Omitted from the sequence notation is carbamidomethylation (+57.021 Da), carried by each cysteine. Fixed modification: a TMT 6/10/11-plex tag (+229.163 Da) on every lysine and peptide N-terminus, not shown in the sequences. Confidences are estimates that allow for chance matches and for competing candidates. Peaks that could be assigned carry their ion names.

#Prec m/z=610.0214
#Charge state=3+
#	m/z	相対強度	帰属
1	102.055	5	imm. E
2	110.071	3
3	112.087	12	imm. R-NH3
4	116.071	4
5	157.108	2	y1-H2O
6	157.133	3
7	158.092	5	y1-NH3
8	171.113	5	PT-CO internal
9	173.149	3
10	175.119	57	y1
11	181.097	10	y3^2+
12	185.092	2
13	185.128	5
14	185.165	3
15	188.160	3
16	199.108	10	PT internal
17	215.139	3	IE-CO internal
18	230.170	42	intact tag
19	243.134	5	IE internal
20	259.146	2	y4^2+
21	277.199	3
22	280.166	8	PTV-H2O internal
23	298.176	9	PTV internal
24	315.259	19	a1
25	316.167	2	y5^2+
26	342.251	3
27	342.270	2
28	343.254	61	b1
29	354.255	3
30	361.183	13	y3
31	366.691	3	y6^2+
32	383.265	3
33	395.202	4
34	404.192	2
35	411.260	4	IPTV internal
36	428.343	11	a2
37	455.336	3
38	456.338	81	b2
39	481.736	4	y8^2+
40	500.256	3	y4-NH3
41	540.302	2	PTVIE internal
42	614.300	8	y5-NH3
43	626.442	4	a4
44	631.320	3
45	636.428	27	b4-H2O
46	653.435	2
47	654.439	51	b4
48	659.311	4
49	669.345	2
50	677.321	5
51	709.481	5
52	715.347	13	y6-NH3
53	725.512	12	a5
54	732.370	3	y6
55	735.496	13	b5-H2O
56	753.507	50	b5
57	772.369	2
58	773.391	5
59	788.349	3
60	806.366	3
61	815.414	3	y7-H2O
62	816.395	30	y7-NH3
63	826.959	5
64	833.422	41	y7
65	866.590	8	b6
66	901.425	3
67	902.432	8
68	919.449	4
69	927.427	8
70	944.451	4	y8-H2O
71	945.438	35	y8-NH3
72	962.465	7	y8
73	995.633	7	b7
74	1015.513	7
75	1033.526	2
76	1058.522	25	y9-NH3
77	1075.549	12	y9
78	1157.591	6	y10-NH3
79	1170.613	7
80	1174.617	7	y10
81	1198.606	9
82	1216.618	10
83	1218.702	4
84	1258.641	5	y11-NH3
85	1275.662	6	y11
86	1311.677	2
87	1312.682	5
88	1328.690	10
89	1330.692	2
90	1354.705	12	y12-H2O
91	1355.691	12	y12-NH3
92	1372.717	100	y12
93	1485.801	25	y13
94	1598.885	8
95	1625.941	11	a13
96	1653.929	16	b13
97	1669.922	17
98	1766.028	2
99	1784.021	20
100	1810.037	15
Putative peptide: LIPTVIETTNRGER (prob. 99%)
Modifications: only the fixed ones
Theoretical neutral mass: 1827.0417 Da
Mass error: +0.4 ppm
Matched intensity: 80%
Species: Staphylococcus aureus
Stretches of unproven order: G12-E13

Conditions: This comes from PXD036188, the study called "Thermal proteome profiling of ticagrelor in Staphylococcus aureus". The sample is from Staphylococcus aureus. Recorded for this sample: tmt mix: ticagrelor doses and temperatures (2D thermal proteome profiling). Digest: trypsin. Note that the instrument was Q Exactive.